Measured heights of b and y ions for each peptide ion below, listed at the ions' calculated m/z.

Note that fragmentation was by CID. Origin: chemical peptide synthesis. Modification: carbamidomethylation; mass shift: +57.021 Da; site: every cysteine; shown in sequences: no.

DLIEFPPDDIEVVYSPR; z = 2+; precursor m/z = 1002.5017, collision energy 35
342.202/24 b3
359.204/48 y3
471.245/56 b4
522.267/78 y4
539.282/1 y9^2+
618.313/169 b5
621.336/117 y5
645.322/12 y11^2+
693.849/340 y12^2+
715.366/22 b6
720.404/30 y6
767.383/156 y13^2+
812.419/4 b7
831.904/33 y14^2+
849.446/41 y7
888.446/27 y15^2+
927.446/25 b8
944.988/30 y16^2+
962.531/35 y8
1042.473/8 b9
1077.557/14 y9
1155.557/21 b10
1192.584/12 y10
1284.599/13 b11
1289.637/91 y11
1383.668/64 b12
1386.690/999 y12
1482.736/55 b13
1533.758/76 y13
1645.800/60 b14
1662.801/19 y14
1732.832/18 b15
1775.885/1 y15
1829.884/2 b16

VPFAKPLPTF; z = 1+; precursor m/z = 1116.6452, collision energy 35
344.197/48 b3
364.187/124 y3
415.234/192 b4
477.271/5 y4
543.329/546 b5
574.324/207 y5
640.382/51 b6
702.419/122 y6
753.466/999 b7
773.456/227 y7
850.519/38 b8
920.524/175 y8
951.566/293 b9
1017.577/60 y9

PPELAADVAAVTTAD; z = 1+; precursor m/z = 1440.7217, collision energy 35
437.239/87 b4
506.246/21 y5
508.277/206 b5
577.283/61 y6
579.314/245 b6
648.320/115 y7
694.341/826 b7
747.388/38 y8
793.409/261 b8
862.415/9 y9
864.446/335 b9
933.452/24 y10
935.483/645 b10
1004.490/6 y11
1034.552/999 b11
1117.573/239 y12
1135.599/215 b12
1236.647/183 b13
1246.616/17 y13
1307.684/247 b14
1343.669/65 y14

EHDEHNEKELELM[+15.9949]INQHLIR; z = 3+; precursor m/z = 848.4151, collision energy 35
267.109/95 b2
288.203/210 y2
324.622/20 b5^2+
381.644/26 b6^2+
382.136/145 b3
390.727/85 y6^2+
401.287/259 y3
446.165/27 b7^2+
447.269/58 y7^2+
511.178/128 b4
520.787/80 y8^2+
538.346/548 y4
574.734/63 b9^2+
577.329/439 y9^2+
631.276/127 b10^2+
641.850/26 y10^2+
648.237/188 b5
666.405/439 y5
695.797/51 b11^2+
698.392/255 y11^2+
752.339/180 b12^2+
762.914/311 y12^2+
780.448/999 y6
825.857/407 b13^2+
882.399/191 b14^2+
891.323/260 b7
891.483/260 y14^2+
893.532/899 y7
939.420/107 b15^2+
948.504/214 y15^2+
1003.450/181 b16^2+
1017.033/696 y16^2+
1019.418/91 b8
1040.567/640 y8
1071.979/114 b17^2+
1128.521/329 b18^2+
1148.460/7 b9
1153.651/503 y9
1185.063/730 b19^2+
1207.598/10 y19^2+
1261.544/90 b10
1282.694/195 y10
1390.587/90 b11
1395.778/41 y11
1503.671/49 b12
1763.791/14 b14
1781.958/10 y14

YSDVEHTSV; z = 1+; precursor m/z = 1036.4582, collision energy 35
306.166/6 y3
366.130/25 b3
443.225/179 y4
465.198/5 b4
572.267/79 y5
594.241/24 b5
671.336/102 y6
731.299/550 b6
786.363/84 y7
832.347/999 b7
873.395/34 y8
919.379/387 b8

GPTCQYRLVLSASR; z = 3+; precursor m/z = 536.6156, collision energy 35
155.081/11 b2
167.098/2 y3^2+
175.119/38 y1
210.614/21 y4^2+
256.129/62 b3
262.151/50 y2
267.156/67 y5^2+
316.690/14 y6^2+
333.188/147 y3
373.232/17 y7^2+
416.160/53 b4
420.220/689 y4
432.195/210 b7^2+
451.283/338 y8^2+
488.737/291 b8^2+
532.814/7 y9^2+
533.304/260 y5
538.271/2 b9^2+
544.218/24 b5
594.813/421 b10^2+
596.844/377 y10^2+
632.373/195 y6
638.329/114 b11^2+
673.848/37 b12^2+
676.859/906 y11^2+
707.282/37 b6
717.364/28 b13^2+
727.383/999 y12^2+
745.457/136 y7
775.909/8 y13^2+
863.383/76 b7
901.558/2 y8
976.467/52 b8
1064.621/1 y9
1075.535/31 b9

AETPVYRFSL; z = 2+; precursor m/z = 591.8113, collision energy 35
201.087/124 b2
219.134/39 y2
302.135/268 b3
343.187/1 y5^2+
366.202/33 y3
392.721/11 y6^2+
399.187/4 b4
409.214/5 b7^2+
441.248/548 y7^2+
482.748/517 b8^2+
491.771/999 y8^2+
498.256/68 b5
522.303/118 y4
526.264/532 b9^2+
556.293/13 y9^2+
661.319/62 b6
685.367/157 y5
784.435/53 y6
817.420/61 b7
881.488/888 y7
964.489/82 b8
982.536/185 y8
1051.521/33 b9

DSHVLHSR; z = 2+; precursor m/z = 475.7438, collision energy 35
175.119/107 y1
203.066/12 b2
220.100/13 b4^2+
256.651/2 y4^2+
262.151/140 y2
306.185/18 y5^2+
340.125/628 b3
345.172/23 b6^2+
374.714/999 y6^2+
399.210/348 y3
418.230/917 y7^2+
439.194/457 b4
512.294/927 y4
552.278/185 b5
611.362/651 y5
689.337/108 b6
748.421/44 y6
776.369/26 b7
835.453/6 y7

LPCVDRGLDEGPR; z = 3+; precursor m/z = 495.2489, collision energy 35
175.119/10 y1
211.144/63 b2
229.622/4 y4^2+
272.172/8 y2
287.135/9 y5^2+
329.193/112 y3
371.175/70 b3
371.189/70 b6^2+
372.188/11 y7^2+
399.700/27 b7^2+
450.238/93 y8^2+
456.242/59 b8^2+
470.243/23 b4
507.752/168 y9^2+
513.755/178 b9^2+
557.286/348 y10^2+
573.263/83 y5
578.277/67 b10^2+
585.270/30 b5
606.788/13 b11^2+
637.301/999 y11^2+
655.314/11 b12^2+
685.828/668 y12^2+
686.347/510 y6
741.371/2 b6
743.368/22 y7
798.393/6 b7
899.469/2 y8
911.477/3 b8
1026.504/1 b9
1212.568/1 b11